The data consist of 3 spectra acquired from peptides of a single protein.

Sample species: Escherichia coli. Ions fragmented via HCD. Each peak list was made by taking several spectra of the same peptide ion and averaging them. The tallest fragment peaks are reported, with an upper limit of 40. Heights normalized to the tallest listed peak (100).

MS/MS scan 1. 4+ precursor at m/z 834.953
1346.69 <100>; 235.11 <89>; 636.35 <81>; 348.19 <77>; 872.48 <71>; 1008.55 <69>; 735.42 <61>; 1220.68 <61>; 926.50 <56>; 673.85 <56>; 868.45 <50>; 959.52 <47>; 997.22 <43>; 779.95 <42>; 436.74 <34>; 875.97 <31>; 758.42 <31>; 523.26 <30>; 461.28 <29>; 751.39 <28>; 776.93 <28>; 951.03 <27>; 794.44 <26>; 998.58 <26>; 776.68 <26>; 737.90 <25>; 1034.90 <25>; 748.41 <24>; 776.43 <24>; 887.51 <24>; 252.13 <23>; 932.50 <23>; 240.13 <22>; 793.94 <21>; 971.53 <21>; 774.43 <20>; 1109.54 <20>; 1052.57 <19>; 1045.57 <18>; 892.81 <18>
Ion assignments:
1346.69,y11
235.11,b2
636.35,y5
348.19,b3
872.48,y7
735.42,y6
926.50,y22^3+
673.85,y11^2+
959.52,y23^3+
997.22,y24^3+
436.74,y7^2+
875.97,y14^2+
523.26,y4
461.28,b4
776.93,y25^4+ 2nd isotope
794.44,y13^2+
776.68,y25^4+ isotope
737.90,y12^2+
1034.90,y25^3+
776.43,y25^4+
793.94,b13^2+
892.81,y21^3+
Call: SFIIVTHYQRILDYIKPDYVHVLYQGR (confidence 99%)

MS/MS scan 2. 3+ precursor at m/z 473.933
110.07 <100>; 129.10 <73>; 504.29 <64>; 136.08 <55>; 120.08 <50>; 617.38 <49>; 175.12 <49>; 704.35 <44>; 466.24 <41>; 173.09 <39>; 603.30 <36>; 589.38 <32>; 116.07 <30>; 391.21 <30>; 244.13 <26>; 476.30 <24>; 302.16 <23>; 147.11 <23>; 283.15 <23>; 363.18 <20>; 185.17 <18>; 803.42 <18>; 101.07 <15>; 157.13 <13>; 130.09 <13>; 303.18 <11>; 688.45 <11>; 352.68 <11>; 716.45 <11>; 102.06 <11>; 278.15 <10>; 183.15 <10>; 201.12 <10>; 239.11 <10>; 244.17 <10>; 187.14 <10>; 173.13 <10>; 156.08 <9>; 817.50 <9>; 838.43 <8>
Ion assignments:
110.07,imm H
504.29,b4
136.08,imm Y
120.08,imm F
617.38,b5
175.12,y1
704.35,y5
466.24,y3
603.30,y4
589.38,a5
391.21,b3
476.30,a4
302.16,y4^2+
803.42,y6
101.07,imm Q
303.18,y2
688.45,a6
352.68,y5^2+
716.45,b6
201.12,internal VT
239.11,internal TH
173.13,internal VT-28
817.50,b7
Call: RSFIIVTHYQR (confidence 99%)

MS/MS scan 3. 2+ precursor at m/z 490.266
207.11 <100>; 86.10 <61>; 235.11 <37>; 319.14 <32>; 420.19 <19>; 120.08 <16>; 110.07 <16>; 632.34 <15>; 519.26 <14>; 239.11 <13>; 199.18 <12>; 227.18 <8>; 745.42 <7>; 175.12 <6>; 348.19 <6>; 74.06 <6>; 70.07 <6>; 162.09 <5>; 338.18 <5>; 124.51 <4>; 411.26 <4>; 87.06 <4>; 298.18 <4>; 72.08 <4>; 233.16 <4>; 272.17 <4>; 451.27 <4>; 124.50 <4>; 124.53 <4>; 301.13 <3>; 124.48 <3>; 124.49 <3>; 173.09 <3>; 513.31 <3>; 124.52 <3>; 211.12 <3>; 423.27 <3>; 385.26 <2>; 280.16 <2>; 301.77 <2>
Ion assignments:
207.11,a2
86.10,imm L/I
235.11,b2
319.14,y2
420.19,y3
120.08,imm F
110.07,imm H
632.34,y5
519.26,y4
239.11,internal TH
199.18,internal II-28
227.18,internal II
745.42,y6
348.19,b3
74.06,imm T
338.18,internal VTH
72.08,imm V
451.27,internal IVTH
301.13,y2-18
211.12,internal TH-28
Call: SFIIVTHY (confidence 99%)

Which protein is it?
Probable ATP-dependent transporter SufC (sufC, P77499).

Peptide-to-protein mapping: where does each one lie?
RSFIIVTHYQR (196-206), SFIIVTHY (197-204), SFIIVTHYQRILDYIKPDYVHVLYQGR (197-223).

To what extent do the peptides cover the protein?
Covered: 28 of 248 residues = 11%.